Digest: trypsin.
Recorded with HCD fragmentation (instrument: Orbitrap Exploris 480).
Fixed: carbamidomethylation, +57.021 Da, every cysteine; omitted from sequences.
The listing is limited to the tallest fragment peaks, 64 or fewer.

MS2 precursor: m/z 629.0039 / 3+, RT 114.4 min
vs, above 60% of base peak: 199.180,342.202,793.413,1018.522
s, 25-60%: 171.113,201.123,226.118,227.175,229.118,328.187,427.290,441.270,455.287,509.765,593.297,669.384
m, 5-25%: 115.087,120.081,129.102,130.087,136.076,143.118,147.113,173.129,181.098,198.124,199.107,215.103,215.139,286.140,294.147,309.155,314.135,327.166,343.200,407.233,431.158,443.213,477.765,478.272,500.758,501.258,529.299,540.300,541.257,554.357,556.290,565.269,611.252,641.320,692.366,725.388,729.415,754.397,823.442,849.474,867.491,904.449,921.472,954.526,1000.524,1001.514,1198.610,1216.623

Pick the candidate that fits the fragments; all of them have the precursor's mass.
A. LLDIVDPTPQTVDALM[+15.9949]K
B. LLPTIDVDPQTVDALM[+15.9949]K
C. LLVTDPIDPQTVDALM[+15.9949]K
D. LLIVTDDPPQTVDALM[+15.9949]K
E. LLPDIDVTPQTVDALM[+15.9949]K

Select A (LLDIVDPTPQTVDALM[+15.9949]K). Totals of matched b and y ions: 17 for A, 12 for B, 13 for C, 12 for D and 12 for E.

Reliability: secure
Ion assignments:
ion	m/z
y(1)-H2O	129.102
y(1)-NH3	130.087
y(1)	147.113
int. PT-CO	171.113
int. TV-CO	173.129
int. PT-H2O	181.098
int. PQ-CO	198.124
int. PT	199.107
a(2)	199.180
int. TV	201.123
int. VD	215.103
int. PQ	226.118
b(2)	227.175
int. LD	229.118
int. VDA	286.140
y(2)	294.147
int. TPQ-H2O	309.155
int. DPT	314.135
int. TPQ	327.166
int. DIV	328.187
b(3)	342.202
y(3)	407.233
a(4)	427.290
int. LDIV	441.270
int. DIVD	443.213
b(4)	455.287
y(9)-CH4SO(2+)	477.765
y(4)	478.272
y(9)-H2O(2+)	500.758
y(9)-NH3(2+)	501.258
y(9)(2+)	509.765
y(5)-CH4SO	529.299
b(5)	554.357
y(5)	593.297
b(6)	669.384
y(6)	692.366
y(7)-CH4SO	729.415
y(7)	793.413
b(8)-H2O	849.474
b(8)	867.491
y(8)-NH3	904.449
y(8)	921.472
y(9)-CH4SO	954.526
y(9)-H2O	1000.524
y(9)	1018.522
y(11)-H2O	1198.610
y(11)	1216.623